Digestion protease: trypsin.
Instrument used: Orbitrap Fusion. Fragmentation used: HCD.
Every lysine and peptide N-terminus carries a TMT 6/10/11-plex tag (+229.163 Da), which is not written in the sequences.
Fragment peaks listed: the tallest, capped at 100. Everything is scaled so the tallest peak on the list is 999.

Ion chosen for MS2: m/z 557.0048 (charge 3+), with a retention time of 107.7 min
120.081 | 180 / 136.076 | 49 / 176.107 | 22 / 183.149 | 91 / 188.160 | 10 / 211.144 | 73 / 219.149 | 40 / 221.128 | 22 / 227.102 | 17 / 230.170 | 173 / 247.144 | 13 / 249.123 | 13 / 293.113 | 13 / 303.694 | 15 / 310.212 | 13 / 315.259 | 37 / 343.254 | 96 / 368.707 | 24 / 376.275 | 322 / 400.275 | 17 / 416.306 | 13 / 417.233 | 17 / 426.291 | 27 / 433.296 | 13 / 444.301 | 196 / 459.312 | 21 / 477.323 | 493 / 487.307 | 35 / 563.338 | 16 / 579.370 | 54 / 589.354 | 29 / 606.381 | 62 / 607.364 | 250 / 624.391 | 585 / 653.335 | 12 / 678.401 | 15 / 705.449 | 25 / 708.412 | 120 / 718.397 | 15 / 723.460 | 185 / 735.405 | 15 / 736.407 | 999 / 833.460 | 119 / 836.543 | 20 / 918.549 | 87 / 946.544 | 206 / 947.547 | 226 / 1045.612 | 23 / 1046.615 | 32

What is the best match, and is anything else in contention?
1. LTYEPLVFTK, 0.99

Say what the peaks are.
120.081: F immonium, 136.076: Y immonium, 183.149: int. PL-CO, 211.144: int. PL, 219.149: int. VF-CO, 221.128: int. FT-CO, 227.102: int. EP, 230.170: whole tag, 247.144: int. VF, 249.123: int. FT, 293.113: int. YE, 303.694: y3-H2O++, 310.212: int. PLV, 315.259: a1, 343.254: b1, 376.275: y1, 416.306: a2, 426.291: b2-H2O, 444.301: b2, 459.312: y2-H2O, 477.323: y2, 579.370: a3, 589.354: b3-H2O, 606.381: y3-H2O, 607.364: b3, 624.391: y3, 705.449: y4-H2O, 708.412: a4, 718.397: b4-H2O, 723.460: y4, 736.407: b4, 833.460: b5, 836.543: y5, 918.549: a6, 946.544: b6, 947.547: b6 13C, 1045.612: b7

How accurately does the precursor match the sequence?
Calculated m/z 557.0041 implies an error of +1.3 ppm.

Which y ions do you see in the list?
y1, y2, y3, y4 and y5.